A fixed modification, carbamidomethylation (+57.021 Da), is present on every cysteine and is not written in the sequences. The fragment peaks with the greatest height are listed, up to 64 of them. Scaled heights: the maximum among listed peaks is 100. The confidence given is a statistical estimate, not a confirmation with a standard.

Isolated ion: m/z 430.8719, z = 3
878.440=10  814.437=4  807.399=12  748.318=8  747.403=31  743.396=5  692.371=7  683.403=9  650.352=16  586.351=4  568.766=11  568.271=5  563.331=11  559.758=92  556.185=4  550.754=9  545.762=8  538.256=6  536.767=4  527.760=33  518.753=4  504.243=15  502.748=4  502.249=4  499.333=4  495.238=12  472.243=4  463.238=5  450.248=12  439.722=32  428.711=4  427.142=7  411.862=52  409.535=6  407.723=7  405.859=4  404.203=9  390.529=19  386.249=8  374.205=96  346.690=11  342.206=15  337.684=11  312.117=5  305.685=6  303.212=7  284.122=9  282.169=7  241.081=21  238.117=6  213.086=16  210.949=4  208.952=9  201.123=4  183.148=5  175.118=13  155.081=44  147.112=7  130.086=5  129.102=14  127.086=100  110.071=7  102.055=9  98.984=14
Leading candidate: GPT[Formyl]EADELM[Oxidation]KR
Estimated probability: 85%
Runners-up: none
Theoretical neutral mass: 1289.5922 Da; Mass error: +1.3 ppm; Explained intensity: 56%; Bonds covered: 10 of 10; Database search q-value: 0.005; From protein: Glucose-6-phosphate 1-dehydrogenase (G6PD, P11413); Taxon: Homo sapiens; Precursor neutral mass: 1289.594 Da; Order not shown by the fragments: none
Peaks accounted for:
127.086: a2
559.758: y9-H2O^2+
411.862: y10^3+
155.081: b2
439.722: y7^2+
504.243: y8^2+
175.118: y1
450.248: y3
495.238: y8-H2O^2+
807.399: y6
337.684: y5-H2O^2+
568.766: y9^2+
346.690: y5^2+
563.331: y4
878.440: y7
102.055: imm(E)
404.203: y6^2+
284.122: b3
386.249: y3-CH4SO
692.371: y5
282.169: y4^2+
303.212: y2
407.723: y7-CH4SO^2+
409.535: precursor-CH4SO^3+
743.396: y6-CH4SO
814.437: y7-CH4SO
499.333: y4-CH4SO
472.243: y8-CH4SO^2+
536.767: y9-CH4SO^2+

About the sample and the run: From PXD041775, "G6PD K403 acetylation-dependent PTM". This sample is of Homo sapiens origin. Anti-Flag immunoprecipitation of G6PD, SDS-PAGE band excision, DTT/iodoacetamide, in-gel trypsin digestion, C18 desalting; nano reversed-phase LC (Reprosil, 60 min gradient), Q Exactive Plus positive mode, top-10 HCD. Sample details: strain: HEK293T; material: immunoprecipitated Flag-tagged G6PD (gel band); extract: anti-Flag immunoprecipitation, in-gel tryptic digest. The digest was prepared with trypsin. These are HCD spectra.